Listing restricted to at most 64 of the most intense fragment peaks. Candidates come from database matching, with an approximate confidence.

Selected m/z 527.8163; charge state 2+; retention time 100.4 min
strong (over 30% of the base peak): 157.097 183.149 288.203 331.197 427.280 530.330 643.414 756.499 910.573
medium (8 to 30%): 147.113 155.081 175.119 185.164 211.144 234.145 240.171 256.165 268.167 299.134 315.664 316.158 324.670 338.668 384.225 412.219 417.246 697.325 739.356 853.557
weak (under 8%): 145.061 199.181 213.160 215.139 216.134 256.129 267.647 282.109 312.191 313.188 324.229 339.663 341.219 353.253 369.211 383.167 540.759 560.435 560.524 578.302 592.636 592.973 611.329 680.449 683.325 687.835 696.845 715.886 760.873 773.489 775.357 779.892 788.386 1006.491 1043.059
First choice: (+43.01)-TGPLLIELR, 99%
Calculated mass: 1053.6182 Da; Precursor mass error: -0.2 ppm; From protein: Calpain-7 (CAPN7, Q9Y6W3); Residues: 724-732; Species: Homo sapiens; Precursor neutral mass: 1053.618 Da; Order not shown by the fragments: none
Annotated peaks:
145.061	b1
155.081	internal-GP
175.119	y1
183.149	internal-PL-CO
211.144	internal-PL
268.167	internal-GPL
288.203	y2
299.134	b3
324.229	internal-PLL
384.225	a4
412.219	b4
417.246	y3
427.280	y7++
530.330	y4
643.414	y5
756.499	y6
853.557	y7
910.573	y8

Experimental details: The sample originates from Homo sapiens. Conditions of this sample: strain: NB4; material: cells; medium: RPMI-1640; method: label-free nanoLC-MS/MS, Q Exactive, Top10 HCD. Peptides were generated by digestion with trypsin. Fragmentation | HCD.